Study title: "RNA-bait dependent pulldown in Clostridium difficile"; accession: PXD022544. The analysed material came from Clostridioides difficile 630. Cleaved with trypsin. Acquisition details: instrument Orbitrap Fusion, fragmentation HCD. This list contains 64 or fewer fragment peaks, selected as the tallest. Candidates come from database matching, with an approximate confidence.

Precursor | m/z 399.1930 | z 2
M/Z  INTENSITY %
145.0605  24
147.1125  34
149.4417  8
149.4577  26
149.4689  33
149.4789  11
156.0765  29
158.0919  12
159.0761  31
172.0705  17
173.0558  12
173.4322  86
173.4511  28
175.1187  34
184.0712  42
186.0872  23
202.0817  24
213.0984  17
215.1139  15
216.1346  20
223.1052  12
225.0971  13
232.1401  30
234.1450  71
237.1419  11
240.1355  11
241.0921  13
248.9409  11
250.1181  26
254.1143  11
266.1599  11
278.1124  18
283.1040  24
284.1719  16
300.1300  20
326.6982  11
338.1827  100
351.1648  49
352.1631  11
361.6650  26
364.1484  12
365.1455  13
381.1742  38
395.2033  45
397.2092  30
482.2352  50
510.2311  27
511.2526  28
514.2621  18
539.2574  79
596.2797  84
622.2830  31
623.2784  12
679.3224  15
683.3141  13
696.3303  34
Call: TGQNYSK
Certainty: secure
Modified residues: none
Elemental formula: C33H52N10O13
Calculated monoisotopic mass: 796.3715 Da
Intensity explained: 18%
Bonds covered: 6 of 6
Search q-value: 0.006
Taxon: Clostridioides difficile
What each peak is:
m/z 147.1125: y1
m/z 159.0761: b2
m/z 216.1346: y2-H2O
m/z 234.1450: y2
m/z 397.2092: y3
m/z 511.2526: y4
m/z 622.2830: y5-NH3
m/z 696.3303: y6